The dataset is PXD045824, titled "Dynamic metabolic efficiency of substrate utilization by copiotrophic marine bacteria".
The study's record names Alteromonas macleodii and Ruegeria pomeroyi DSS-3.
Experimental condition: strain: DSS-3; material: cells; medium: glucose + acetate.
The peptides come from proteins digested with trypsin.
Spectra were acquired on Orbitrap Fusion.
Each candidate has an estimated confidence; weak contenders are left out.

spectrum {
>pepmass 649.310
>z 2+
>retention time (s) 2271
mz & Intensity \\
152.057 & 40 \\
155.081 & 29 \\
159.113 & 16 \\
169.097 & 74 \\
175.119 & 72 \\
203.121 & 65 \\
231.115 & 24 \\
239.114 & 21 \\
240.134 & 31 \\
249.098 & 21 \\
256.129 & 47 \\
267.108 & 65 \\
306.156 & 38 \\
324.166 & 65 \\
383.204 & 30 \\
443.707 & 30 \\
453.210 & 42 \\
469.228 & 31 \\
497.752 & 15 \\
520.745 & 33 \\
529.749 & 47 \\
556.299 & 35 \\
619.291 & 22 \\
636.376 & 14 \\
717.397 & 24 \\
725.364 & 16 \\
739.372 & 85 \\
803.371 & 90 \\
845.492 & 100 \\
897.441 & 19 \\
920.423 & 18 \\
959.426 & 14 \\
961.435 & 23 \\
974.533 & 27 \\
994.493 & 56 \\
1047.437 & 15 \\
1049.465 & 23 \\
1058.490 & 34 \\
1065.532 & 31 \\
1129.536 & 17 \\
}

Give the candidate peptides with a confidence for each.
APAPGTPSPEAM(ox)R
Confidence: 90%

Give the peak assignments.
b2: 169.10
y1: 175.12
b3: 240.13
int(PGT): 256.13
y8-H2O 2+: 443.71
y10-CH4SO 2+: 497.75
y10-H2O 2+: 520.75
y10 2+: 529.75
y5: 619.29
y7-CH4SO: 739.37
y7: 803.37
y9-CH4SO: 897.44
y9: 961.44
y10-CH4SO: 994.49
y10: 1058.49
y11-CH4SO: 1065.53
y11: 1129.54

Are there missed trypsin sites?
None were missed.

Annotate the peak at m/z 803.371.
m/z 803.371 is labelled y7, which refers to the last 7 residues (PSPEAMR), charge 1+.